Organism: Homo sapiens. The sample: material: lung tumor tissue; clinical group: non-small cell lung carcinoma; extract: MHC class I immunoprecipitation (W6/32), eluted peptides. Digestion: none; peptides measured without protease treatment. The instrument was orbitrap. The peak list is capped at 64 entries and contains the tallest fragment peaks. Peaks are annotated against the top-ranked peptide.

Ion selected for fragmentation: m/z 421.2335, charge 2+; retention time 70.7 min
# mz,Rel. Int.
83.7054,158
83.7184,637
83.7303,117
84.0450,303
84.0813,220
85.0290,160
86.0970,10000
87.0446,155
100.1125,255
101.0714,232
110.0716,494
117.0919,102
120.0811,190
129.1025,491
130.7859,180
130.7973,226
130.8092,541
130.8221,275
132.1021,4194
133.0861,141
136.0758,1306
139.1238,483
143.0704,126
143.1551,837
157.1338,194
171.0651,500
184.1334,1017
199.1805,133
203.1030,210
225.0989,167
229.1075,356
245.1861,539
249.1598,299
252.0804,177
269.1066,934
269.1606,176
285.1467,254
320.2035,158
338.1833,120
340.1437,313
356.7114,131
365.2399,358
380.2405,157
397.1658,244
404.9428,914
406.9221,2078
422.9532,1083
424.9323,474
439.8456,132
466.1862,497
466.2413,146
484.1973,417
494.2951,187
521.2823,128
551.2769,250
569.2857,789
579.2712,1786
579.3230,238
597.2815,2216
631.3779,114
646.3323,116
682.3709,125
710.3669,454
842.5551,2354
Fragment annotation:
132.1021 y1
245.1861 y2
269.1066 b2
340.1437 b3
397.1658 b4
484.1973 b5
597.2815 b6
710.3669 b7
466.1862 b5-H2O
579.2712 b6-H2O
569.2857 a6
682.3709 a7
86.0970 L/I immonium
110.0716 H immonium
Candidate: MHAGSLLL 0.99
Mods: none; Molecular formula: C37H64N10O10S; Monoisotopic mass: 840.4528 Da; Share of listed intensity explained: 54%; Cleavages seen: 6 of 7; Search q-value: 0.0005